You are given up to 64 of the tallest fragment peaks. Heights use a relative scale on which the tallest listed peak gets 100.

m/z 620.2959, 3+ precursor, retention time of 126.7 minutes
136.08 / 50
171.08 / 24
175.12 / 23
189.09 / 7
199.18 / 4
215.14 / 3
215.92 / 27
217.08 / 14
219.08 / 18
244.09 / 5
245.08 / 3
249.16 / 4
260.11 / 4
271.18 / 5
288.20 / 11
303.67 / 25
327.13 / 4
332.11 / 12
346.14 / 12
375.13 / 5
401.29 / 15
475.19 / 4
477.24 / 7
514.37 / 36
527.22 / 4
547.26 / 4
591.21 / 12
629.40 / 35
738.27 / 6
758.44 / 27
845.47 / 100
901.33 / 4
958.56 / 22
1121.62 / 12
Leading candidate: DMQDTFYISEDILLR
Chance of being right: 90%
Mass error: -8.6 ppm | Cleavages seen: 11 of 14 | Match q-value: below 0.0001 | Organism: Streptococcus mutans | Order taken from the database: D1-Q3, D4-T5
Fragment assignments:
136.08 / 50 imm(Y)
171.08 / 24 ?
175.12 / 23 y1
189.09 / 7 DT-28 internal
199.18 / 4 ?
215.14 / 3 ?
215.92 / 27 ?
217.08 / 14 DT internal
219.08 / 18 a2
244.09 / 5 QD internal
245.08 / 3 ED internal
249.16 / 4 ?
260.11 / 4 MQ internal
271.18 / 5 y2-17
288.20 / 11 y2
303.67 / 25 ?
327.13 / 4 ?
332.11 / 12 SED internal
346.14 / 12 ?
375.13 / 5 b3
401.29 / 15 y3
475.19 / 4 ?
477.24 / 7 ?
514.37 / 36 y4
527.22 / 4 ?
547.26 / 4 ?
591.21 / 12 b5
629.40 / 35 y5
738.27 / 6 b6
758.44 / 27 y6
845.47 / 100 y7
901.33 / 4 ?
958.56 / 22 y8
1121.62 / 12 y9

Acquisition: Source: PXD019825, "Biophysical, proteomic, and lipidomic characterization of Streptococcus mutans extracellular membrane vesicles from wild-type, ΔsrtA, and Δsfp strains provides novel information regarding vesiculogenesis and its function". Sample from Streptococcus mutans serotype C. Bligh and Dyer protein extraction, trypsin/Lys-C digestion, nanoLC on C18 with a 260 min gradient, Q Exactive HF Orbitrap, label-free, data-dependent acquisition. Proteins were subjected to digestion with trypsin. Measured on Q Exactive HF.